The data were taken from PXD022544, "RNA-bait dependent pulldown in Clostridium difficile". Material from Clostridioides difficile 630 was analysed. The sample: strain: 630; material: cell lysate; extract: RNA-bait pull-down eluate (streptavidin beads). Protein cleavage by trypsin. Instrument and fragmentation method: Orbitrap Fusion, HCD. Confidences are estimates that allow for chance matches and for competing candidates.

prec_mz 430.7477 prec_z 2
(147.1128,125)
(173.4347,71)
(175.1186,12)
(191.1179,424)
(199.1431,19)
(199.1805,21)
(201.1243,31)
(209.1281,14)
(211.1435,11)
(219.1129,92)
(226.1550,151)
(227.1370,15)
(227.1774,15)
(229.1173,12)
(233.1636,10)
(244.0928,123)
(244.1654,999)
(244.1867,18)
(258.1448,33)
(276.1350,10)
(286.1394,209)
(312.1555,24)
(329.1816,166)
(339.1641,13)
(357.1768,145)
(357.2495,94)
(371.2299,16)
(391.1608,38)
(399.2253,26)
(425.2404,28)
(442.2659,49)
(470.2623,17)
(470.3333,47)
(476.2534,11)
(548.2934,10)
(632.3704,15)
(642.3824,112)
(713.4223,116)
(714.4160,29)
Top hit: FAGDILPK
Posterior probability: 99%
Next best: none found
Modifications: none
Mass error: +0.6 ppm
Share of listed intensity explained: 84%
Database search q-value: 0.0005
Protein: Glycine--tRNA ligase beta subunit (glyS, Q182B8)
Location: 437-444
Protein's organism: Clostridioides difficile
Stretches of unproven order: none
Peaks accounted for: y1 (147.1128), a2 (191.1179), int(IL-CO) (199.1805), int(DI-CO) (201.1243), int(LP) (211.1435), b2 (219.1129), y2-H2O (226.1550), y2-NH3 (227.1370), int(IL) (227.1774), int(DI) (229.1173), int(AGD) (244.0928), y2 (244.1654), b3 (276.1350), int(GDI) (286.1394), int(AGDI) (357.1768), y3 (357.2495), b4 (391.1608), int(GDIL) (399.2253), y4 (470.3333), y6 (642.3824), y7 (713.4223)